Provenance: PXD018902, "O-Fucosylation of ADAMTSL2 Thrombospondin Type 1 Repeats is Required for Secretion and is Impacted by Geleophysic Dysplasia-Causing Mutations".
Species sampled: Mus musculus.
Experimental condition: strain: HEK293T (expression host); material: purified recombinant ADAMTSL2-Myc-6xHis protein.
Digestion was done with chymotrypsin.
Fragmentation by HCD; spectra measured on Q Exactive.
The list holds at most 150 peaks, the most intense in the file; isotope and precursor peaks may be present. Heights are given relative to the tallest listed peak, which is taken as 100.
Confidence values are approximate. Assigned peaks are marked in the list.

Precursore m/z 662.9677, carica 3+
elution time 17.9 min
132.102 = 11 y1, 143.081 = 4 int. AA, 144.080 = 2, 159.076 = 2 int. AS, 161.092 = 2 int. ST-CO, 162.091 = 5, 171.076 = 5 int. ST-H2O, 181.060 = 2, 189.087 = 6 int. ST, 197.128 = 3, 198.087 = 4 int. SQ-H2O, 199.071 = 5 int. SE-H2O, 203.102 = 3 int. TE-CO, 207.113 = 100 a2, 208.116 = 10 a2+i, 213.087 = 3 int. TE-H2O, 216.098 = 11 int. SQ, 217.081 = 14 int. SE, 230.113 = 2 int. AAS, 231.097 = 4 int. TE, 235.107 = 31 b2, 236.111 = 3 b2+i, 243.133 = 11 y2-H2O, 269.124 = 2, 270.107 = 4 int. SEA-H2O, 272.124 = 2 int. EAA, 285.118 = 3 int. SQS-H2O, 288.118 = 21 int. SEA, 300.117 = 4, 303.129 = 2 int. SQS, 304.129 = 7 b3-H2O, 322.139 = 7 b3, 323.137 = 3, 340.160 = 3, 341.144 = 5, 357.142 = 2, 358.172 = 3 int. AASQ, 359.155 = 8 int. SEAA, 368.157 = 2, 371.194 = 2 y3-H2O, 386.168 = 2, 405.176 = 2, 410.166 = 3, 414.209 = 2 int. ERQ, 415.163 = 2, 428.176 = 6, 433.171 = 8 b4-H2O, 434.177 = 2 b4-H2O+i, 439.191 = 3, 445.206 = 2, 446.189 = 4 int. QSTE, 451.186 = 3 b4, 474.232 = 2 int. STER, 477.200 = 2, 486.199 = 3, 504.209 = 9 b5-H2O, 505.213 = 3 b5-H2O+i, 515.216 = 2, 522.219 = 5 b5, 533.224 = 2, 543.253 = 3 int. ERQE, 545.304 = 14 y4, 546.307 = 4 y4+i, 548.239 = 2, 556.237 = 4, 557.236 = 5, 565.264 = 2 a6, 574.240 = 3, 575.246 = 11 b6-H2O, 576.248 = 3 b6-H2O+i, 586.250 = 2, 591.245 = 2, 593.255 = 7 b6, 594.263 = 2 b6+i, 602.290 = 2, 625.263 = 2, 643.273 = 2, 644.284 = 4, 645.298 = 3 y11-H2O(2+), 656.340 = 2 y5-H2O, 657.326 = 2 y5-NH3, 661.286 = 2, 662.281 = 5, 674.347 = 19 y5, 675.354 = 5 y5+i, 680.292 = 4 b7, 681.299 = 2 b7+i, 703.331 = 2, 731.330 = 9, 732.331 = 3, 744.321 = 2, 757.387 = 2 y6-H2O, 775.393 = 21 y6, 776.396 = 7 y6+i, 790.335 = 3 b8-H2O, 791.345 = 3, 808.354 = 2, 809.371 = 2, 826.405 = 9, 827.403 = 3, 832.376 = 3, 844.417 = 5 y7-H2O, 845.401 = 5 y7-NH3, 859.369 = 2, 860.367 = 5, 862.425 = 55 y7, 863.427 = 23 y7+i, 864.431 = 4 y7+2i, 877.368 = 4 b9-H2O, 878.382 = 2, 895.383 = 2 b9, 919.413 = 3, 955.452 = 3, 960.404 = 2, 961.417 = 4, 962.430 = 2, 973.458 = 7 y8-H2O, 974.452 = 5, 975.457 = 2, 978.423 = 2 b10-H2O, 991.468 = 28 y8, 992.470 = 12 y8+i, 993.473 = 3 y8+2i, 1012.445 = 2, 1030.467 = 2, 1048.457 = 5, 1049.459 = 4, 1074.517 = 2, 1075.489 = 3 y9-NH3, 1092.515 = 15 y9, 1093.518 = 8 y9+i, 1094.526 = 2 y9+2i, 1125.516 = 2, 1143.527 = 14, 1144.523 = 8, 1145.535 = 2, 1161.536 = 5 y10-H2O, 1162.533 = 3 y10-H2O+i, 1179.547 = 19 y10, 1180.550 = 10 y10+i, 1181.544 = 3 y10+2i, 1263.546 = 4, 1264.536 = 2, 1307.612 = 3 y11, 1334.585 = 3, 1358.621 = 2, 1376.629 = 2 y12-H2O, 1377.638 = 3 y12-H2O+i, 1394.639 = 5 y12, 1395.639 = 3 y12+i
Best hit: SFSEAASQSTESTERQEL (confidence 0.99)
PTMs: none
Monoisotopic mass: 1985.8814 Da
Error: -0.1 ppm
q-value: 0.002
Protein match: ADAMTS-like protein 2 (Adamtsl2, Q7TSK7)
Neutral mass: 1985.881 Da